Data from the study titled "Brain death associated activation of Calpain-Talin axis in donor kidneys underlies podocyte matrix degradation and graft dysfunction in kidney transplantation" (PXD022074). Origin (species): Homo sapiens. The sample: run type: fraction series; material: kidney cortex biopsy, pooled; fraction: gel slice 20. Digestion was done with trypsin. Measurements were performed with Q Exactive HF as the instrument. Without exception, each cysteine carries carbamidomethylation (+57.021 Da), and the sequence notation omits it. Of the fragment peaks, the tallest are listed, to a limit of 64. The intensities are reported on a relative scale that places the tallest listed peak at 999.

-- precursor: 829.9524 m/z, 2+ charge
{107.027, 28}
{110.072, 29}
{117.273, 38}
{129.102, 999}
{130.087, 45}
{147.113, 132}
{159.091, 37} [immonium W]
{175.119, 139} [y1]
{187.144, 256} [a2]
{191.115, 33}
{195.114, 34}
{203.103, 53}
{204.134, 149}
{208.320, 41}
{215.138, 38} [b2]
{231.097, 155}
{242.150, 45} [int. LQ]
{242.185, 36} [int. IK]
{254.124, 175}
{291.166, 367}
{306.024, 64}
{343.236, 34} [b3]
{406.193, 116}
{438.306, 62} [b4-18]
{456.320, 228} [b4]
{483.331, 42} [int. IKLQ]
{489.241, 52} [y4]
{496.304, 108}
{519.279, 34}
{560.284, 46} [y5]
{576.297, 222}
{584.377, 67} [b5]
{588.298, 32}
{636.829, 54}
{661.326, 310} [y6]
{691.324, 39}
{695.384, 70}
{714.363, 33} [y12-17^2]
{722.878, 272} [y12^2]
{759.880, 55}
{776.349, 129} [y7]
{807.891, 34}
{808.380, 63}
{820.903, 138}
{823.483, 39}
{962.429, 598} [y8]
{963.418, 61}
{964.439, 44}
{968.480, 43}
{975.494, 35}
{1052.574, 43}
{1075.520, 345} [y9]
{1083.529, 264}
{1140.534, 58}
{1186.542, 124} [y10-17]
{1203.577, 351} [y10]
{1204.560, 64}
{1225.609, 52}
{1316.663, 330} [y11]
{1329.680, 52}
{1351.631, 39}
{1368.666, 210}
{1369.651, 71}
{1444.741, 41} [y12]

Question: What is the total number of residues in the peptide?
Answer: Its length is 14 residues.

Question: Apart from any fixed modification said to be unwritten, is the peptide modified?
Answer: No reportable modification.

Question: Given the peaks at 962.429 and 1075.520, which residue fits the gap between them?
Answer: That is a gap of 113.091, so it matches leucine or isoleucine (L/I) (residue mass 113.084).

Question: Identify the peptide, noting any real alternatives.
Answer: TIKLQIWDTAGQER
Confidence: 90%

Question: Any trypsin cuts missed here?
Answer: Yes; the enzyme missed 1, after K3.

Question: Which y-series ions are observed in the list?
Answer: y1, y4, y5, y6, y7, y8, y9, y10, y11 and y12.